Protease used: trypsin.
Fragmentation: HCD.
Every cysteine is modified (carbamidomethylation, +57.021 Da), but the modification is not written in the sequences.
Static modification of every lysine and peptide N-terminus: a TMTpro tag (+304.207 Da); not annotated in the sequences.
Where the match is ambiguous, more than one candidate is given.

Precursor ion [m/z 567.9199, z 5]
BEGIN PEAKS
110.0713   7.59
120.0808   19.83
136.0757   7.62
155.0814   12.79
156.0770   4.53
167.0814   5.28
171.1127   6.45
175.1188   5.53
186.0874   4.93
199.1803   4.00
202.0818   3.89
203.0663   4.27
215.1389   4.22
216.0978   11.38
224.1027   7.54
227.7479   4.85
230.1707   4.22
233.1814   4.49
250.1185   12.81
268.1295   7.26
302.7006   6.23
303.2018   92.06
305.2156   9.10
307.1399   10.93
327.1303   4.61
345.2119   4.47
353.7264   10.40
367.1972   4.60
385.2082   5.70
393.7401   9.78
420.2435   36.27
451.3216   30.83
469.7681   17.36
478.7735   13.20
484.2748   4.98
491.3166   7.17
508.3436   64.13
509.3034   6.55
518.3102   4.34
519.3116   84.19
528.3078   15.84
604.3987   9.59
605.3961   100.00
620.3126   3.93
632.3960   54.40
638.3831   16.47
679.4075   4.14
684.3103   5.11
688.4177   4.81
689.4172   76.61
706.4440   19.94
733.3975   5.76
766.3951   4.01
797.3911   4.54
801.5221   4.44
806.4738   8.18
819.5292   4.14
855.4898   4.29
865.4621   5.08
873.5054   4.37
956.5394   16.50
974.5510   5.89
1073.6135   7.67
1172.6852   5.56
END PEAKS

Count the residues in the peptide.
Length: 22 residues.

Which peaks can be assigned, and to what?
155.0814 (int GP), 171.1127 (int LG), 186.0874 (int AN), 202.0818 (int NS), 203.0663 (int SD), 215.1389 (int LT), 216.0978 (int SQ), 303.2018 (y3(2+)), 305.2156 (intact tag), 345.2119 (y4-NH3(2+)), 353.7264 (y4(2+)), 385.2082 (int PSTV), 420.2435 (b1), 451.3216 (y1), 484.2748 (int PSTVV), 491.3166 (a2), 508.3436 (y2), 519.3116 (b2), 604.3987 (a3), 605.3961 (y3), 632.3960 (b3), 689.4172 (b4), 706.4440 (y4), 801.5221 (y5-H2O), 819.5292 (y5), 855.4898 (b6-H2O), 873.5054 (b6), 956.5394 (b7-H2O), 974.5510 (b7), 1073.6135 (b8), 1172.6852 (b9)

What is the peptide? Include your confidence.
DVLGPSTVVANSDESQLLTPGK [0.99]

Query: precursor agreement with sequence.
Calculated m/z: 567.9177; error: +3.8 ppm.

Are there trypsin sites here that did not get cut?
Count: 0.

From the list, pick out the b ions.
b1, b2, b3, b4, b6, b7, b8 and b9.